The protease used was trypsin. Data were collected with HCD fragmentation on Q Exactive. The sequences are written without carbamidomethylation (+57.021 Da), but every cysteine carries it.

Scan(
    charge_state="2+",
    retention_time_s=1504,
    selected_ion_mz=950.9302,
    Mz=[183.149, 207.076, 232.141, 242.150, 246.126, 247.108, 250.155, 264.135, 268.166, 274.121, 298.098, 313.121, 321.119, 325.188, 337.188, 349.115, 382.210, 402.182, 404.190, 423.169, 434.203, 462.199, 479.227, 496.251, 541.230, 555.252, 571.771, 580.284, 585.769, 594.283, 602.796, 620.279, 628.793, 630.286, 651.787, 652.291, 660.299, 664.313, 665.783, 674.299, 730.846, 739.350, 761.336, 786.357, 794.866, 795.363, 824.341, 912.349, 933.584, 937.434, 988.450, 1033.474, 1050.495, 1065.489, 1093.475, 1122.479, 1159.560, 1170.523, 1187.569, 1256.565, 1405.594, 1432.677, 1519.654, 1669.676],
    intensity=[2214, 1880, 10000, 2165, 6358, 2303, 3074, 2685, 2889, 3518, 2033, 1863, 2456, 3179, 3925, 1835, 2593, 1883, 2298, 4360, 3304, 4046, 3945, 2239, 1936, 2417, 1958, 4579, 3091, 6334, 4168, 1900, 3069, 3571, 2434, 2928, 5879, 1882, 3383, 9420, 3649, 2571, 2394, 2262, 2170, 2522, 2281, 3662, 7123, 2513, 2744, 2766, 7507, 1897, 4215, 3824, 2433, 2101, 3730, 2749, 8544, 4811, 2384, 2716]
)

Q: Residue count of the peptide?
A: Its length is 16 residues.

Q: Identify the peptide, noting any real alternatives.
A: GPLNNPADRDHCIQYM
Confidence: 99%
Lower-ranked matches: -

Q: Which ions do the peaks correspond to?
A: 250.16 is b3-H2O; 268.17 is b3; 313.12 is y2; 325.19 is int(PLN); 382.21 is b4; 402.18 is int(CIQ); 423.17 is y3-H2O; 479.23 is b5-NH3; 496.25 is b5; 555.25 is int(PADRD); 585.77 is b11-NH3(2+); 594.28 is b11(2+); 665.78 is b12-NH3(2+); 674.30 is b12(2+); 730.85 is b13(2+); 786.36 is b14-NH3(2+); 794.87 is b14(2+); 795.36 is b14(2+) iso1; 1033.47 is b10-NH3; 1050.50 is b10; 1122.48 is y8; 1159.56 is a11; 1170.52 is b11-NH3; 1187.57 is b11; 1405.59 is y11; 1519.65 is y12

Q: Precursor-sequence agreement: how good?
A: Error +5.4 ppm vs. calculated m/z 950.9251.

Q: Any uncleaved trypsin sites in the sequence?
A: The number of missed sites is 1: after R9.

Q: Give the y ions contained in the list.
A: y2, y8, y11 and y12.

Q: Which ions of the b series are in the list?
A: b3, b4, b5, b10, b11, b12, b13 and b14.